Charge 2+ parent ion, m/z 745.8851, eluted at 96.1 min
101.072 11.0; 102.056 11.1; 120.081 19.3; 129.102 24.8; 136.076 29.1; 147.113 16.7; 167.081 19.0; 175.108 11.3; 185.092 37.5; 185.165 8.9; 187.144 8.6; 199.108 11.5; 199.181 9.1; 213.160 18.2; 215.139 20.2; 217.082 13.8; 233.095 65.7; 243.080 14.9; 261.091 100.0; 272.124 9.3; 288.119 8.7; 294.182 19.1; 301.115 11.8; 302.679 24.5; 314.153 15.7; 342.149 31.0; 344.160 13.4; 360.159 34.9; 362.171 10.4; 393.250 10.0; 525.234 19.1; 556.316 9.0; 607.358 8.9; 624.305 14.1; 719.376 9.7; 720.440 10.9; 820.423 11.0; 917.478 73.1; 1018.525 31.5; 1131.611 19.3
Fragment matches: no ion series assigned
Best hit: no peptide assigned

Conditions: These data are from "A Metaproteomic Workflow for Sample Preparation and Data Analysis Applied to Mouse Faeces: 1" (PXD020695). Sample details: organism: mouse gut metagenome; material: faeces. For digestion, trypsin was used. Acquired on Q Exactive HF with HCD.